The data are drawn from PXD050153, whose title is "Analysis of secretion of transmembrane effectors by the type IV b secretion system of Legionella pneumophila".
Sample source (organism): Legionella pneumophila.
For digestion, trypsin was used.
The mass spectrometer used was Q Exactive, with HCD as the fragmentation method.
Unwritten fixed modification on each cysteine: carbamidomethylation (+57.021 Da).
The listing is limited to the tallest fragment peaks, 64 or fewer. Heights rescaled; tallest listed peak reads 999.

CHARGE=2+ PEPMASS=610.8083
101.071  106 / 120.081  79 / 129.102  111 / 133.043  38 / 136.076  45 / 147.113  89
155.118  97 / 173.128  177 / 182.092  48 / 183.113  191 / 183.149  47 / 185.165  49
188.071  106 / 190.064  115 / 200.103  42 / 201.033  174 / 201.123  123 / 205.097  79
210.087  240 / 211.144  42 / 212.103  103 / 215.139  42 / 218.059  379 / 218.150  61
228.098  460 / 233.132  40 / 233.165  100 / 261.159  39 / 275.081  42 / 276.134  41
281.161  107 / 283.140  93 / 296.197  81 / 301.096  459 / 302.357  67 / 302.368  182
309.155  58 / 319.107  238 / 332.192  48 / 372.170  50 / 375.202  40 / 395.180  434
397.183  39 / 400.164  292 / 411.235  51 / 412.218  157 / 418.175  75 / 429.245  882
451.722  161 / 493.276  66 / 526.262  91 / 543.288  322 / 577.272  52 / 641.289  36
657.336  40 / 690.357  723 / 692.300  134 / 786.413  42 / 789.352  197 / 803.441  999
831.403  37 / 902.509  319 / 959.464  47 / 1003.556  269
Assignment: GCTVIFNPNAK
Confidence: high
Mods: only the fixed ones; Formula: C53H85N15O16S; Precursor error: +0.1 ppm; Share of listed intensity explained: 63%; Cleavages seen: 9 of 10; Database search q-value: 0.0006; Neutral mass: 1219.602 Da; Residues the ladder does not order: G1-C2
Annotation: 120.08 [F immonium] | 129.10 [y1-H2O] | 133.04 [C(cam) immonium] | 147.11 [y1] | 190.06 [a2] | 201.12 [y2-NH3] | 212.10 [NP internal] | 218.06 [b2] | 218.15 [y2] | 233.17 [IF-CO internal] | 261.16 [IF internal] | 283.14 [PNA internal] | 301.10 [b3-H2O] | 319.11 [b3] | 332.19 [y3] | 375.20 [IFN internal] | 397.18 [NPNA internal] | 400.16 [b4-H2O] | 411.24 [y4-H2O] | 412.22 [y4-NH3] | 418.18 [b4] | 429.25 [y4] | 493.28 [y9-H2O^2+] | 526.26 [y5-NH3] | 543.29 [y5] | 690.36 [y6] | 786.41 [y7-NH3] | 803.44 [y7] | 902.51 [y8] | 1003.56 [y9]